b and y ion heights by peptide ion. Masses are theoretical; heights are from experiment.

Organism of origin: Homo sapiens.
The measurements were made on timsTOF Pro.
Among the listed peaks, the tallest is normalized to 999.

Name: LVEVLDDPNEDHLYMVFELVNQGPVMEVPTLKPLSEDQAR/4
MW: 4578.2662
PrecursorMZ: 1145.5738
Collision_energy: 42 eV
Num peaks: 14
441.271 305 b4
857.446 180 y15++
892.414 138 b15++
955.506 401 y17++
984.017 497 y18++
1015.482 479 b17++
1048.046 515 y19++
1080.004 395 b18++
1105.068 371 y20++
1124.547 180 b10
1136.546 371 b19++
1154.602 598 y21++
1186.080 431 b20++
1307.131 999 b22++

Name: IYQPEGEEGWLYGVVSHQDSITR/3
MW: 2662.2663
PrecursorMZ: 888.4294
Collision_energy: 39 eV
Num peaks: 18
277.155 539 b2
405.213 696 b3
476.283 309 y4
521.767 701 y9++
571.302 550 y10++
719.368 359 y6
737.886 370 y13++
856.427 600 y7
859.436 354 y15++
943.459 286 y8
972.960 51 b17++
1042.528 348 y9
1081.511 370 y19++
1130.037 999 y20++
1194.067 348 y21++
1194.561 460 b21++
1198.617 208 y11
1361.681 342 y12

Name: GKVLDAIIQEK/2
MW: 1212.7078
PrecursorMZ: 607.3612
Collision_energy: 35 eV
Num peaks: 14
276.155 706 y2
285.192 642 b3
404.214 793 y3
513.303 380 b5
517.298 642 y4
584.340 959 b6
630.382 222 y5
697.424 587 b7
701.419 476 y6
810.508 365 b8
816.446 706 y7
929.530 999 y8
938.567 516 b9
1028.599 587 y9

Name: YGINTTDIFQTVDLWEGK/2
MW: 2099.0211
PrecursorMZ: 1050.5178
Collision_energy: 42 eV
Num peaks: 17
204.134 611 y2
333.177 620 y3
448.219 823 b4
519.256 435 y4
549.267 814 b5
632.340 629 y5
650.314 518 b6
747.367 259 y6
765.341 601 b7
846.436 620 y7
878.425 833 b8
947.483 759 y8
1025.494 999 b9
1075.542 416 y9
1222.610 796 y10
1335.694 333 y11
1450.721 500 y12

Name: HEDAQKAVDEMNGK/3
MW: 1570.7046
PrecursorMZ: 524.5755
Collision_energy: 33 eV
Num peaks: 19
267.109 833 b2
318.177 500 y3
382.136 906 b3
390.685 731 b7++
432.200 703 y8++
449.218 416 y4
453.173 564 b4
496.247 500 y9++
497.733 823 b9++
578.260 768 y5
581.231 444 b5
693.287 814 y6
709.326 490 b6
717.830 999 y13++
780.363 703 b7
792.356 601 y7
863.393 666 y8
879.432 472 b8
991.488 296 y9

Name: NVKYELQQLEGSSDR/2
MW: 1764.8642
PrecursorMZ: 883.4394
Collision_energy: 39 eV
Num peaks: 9
342.214 987 b3
505.277 641 b4
521.231 999 y5
634.320 617 b5
747.404 579 b6
891.417 518 y8
1019.475 567 y9
1261.602 888 y11
1424.665 617 y12

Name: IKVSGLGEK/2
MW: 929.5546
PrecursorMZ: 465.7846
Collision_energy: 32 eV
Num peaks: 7
333.177 999 y3
446.261 847 y4
503.282 576 y5
590.314 684 y6
598.392 727 b6
689.383 695 y7
817.478 630 y8